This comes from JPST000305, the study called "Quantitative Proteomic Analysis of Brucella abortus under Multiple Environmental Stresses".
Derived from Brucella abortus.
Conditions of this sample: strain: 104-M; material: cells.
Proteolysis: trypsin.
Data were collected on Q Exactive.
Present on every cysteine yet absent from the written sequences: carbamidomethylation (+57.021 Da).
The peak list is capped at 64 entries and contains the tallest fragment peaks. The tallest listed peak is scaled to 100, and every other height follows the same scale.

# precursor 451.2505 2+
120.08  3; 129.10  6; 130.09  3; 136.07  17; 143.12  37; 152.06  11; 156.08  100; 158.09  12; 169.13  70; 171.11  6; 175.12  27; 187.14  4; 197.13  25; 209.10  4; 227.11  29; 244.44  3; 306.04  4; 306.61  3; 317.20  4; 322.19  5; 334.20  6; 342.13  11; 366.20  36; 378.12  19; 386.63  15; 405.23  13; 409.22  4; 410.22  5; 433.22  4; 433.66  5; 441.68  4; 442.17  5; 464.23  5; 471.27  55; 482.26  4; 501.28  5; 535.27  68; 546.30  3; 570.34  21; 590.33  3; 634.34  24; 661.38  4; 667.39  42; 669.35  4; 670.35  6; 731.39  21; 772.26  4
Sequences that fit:
1. AVPVAM(ox)AAR 99%
Modified residues: oxidation on M6; Molecular formula: C38H68N12O11S; Mass error: +1.5 ppm; Matched intensity: 47%; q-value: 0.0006; From protein: Acetyl-CoA hydrolase/transferase family protein (BruAb1_1062, Q57D74); Residues the ladder does not order: A1-V2
Identified fragments: y1 +R 175.12 | y3 +AA 317.20 | y4 +M(ox) 464.23 | y5 +A 535.27 | y6 +V 634.34 | y7 +P 731.39 | y7++ 366.20 | b2 +AV 171.11 | y1-NH3 158.09 | y5-CH4SO 471.27 | y6-CH4SO 570.34 | y7-CH4SO 667.39 | y7-CH4SO++ 334.20 | a2 143.12